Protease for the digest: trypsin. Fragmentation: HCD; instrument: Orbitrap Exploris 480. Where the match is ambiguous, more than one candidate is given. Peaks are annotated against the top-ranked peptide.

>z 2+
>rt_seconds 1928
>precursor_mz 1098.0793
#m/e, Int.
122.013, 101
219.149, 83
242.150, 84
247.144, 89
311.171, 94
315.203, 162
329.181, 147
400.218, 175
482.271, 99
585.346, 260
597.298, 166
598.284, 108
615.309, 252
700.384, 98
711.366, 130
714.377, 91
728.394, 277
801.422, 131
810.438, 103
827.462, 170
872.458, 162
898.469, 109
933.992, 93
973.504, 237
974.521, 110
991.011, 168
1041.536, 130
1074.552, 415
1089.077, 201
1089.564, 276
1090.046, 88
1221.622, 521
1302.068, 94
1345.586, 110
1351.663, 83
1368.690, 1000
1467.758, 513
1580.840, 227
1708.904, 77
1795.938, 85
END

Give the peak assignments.
- y12+, 1368.690
- y11+, 1221.622
- y13+, 1467.758
- y10+, 1074.552
- b7+, 728.394
- parent-NH3++, 1089.564
- y5+, 585.346
- b6+, 615.309
- y9+, 973.504
- y14+, 1580.840
- parent-H2O++, 1089.077
- b4+, 400.218
- b8+, 827.462
- y18++, 991.011
- b6-H2O+, 597.298
- y8+, 872.458
- y3+, 315.203
- b3+, 329.181
- y7+, 801.422
- y19++, 1041.536
- b7-NH3+, 711.366
- y16++, 898.469
- b6-NH3+, 598.284
- b8-NH3+, 810.438
- b3-H2O+, 311.171
- y17++, 933.992
- internal-VF, 247.144
- y16+, 1795.938
- internal-QL, 242.150
- y12-NH3+, 1351.663
- internal-VF-CO, 219.149
- y15+, 1708.904

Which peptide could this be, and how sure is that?
ITNASQLVFFTTATDRNPAK
Confidence: 99%

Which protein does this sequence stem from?
Prepilin-type N-terminal cleavage/methylation domain-containing protein (Amuc_1525, B2ULF9), residues 124 to 143.

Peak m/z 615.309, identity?
m/z 615.309 is due to b6+, that is, the first 6 residues (ITNASQ), charge 1+.

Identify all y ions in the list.
y3, y5, y7, y8, y9, y10, y11, y12, y13, y14, y15, y16, y17, y18 and y19.